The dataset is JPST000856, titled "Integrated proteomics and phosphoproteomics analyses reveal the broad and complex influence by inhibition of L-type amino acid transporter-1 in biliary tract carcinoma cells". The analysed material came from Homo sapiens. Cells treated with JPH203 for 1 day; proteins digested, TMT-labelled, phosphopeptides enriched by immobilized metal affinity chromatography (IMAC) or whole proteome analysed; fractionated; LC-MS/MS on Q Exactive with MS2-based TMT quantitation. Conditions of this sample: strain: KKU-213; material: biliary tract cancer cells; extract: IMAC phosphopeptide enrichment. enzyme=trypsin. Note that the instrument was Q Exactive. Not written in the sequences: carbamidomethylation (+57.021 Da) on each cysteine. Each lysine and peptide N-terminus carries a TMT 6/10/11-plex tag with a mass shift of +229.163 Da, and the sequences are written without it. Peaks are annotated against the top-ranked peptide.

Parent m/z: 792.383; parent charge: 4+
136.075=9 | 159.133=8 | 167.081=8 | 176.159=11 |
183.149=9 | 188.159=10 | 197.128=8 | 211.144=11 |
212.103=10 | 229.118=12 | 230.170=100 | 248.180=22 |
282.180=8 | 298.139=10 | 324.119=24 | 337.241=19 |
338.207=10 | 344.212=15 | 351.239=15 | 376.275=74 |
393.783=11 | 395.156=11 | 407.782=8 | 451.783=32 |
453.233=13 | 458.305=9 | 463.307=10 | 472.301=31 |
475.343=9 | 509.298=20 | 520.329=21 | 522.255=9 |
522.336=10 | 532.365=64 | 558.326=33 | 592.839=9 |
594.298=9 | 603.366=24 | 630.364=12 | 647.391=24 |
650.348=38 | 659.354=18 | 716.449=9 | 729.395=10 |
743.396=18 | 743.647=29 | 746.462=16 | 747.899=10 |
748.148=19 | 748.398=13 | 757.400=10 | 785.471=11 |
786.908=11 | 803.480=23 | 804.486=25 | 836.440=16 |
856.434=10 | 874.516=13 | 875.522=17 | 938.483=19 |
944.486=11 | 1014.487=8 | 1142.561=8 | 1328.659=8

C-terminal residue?
Residue: lysine (K).

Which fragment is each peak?
230.17 whole tag; 376.28 y1; 532.37 y3; 650.35 b8-H3PO4 2+; 558.33 b6 2+; 451.78 y6 2+; 472.30 b4 2+; 647.39 y4; 509.30 y7 2+; 746.46 y5; 836.44 y13-H3PO4 2+; 351.24 b2 2+; 344.21 b1; 630.36 y9 2+; 786.91 y12-H3PO4 2+; 729.40 y11-H3PO4 2+; 757.40 b10-H3PO4 2+; 475.34 y2; 592.84 b7-H3PO4 2+; 407.78 b3 2+

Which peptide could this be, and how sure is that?
1) NKLEGDS(+79.97)DVDS(+79.97)ELEDRVDGVK, 99%

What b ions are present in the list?
b1, b2, b3, b4 and b6.

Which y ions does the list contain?
y1, y2, y3, y4, y5, y6, y7 and y9.

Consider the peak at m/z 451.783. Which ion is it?
The signal at m/z 451.783 corresponds to y6 2+, namely the last 6 residues (RVDGVK), charge 2+.

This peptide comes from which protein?
Unconventional myosin-XVIIIa (MYO18A, Q92614), residues 1964 to 1984.